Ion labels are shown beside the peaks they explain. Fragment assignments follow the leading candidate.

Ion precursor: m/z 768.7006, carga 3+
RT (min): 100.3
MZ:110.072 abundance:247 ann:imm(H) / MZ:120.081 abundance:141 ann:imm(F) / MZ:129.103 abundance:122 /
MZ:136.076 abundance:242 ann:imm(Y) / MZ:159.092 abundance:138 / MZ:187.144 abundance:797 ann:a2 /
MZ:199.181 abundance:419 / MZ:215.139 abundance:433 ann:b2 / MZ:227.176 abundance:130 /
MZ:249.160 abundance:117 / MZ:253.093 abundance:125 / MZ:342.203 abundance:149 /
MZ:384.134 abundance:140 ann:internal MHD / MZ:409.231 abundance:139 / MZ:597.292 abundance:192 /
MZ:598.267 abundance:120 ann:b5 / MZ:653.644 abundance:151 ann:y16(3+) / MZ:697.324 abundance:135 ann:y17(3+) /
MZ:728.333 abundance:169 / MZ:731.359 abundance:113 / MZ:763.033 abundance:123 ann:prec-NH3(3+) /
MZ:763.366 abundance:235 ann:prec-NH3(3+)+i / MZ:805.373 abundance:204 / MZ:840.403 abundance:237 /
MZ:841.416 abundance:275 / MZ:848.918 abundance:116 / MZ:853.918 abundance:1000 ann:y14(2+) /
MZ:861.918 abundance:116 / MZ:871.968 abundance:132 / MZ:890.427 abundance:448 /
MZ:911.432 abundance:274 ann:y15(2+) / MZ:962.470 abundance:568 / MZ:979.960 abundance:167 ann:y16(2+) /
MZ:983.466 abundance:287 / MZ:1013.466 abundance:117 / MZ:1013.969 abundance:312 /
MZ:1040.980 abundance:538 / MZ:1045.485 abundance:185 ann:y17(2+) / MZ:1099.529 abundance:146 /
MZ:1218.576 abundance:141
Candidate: TIMHDPFAMRPFFGYNFGR, probability 60%

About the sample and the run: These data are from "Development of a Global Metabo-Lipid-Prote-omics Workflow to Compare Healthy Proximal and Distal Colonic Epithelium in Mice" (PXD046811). The sample was obtained from Mus musculus. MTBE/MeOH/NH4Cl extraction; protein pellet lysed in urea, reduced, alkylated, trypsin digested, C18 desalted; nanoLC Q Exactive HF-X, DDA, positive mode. Proteins were proteolysed with trypsin. Which instrument and fragmentation? Q Exactive HF-X and HCD.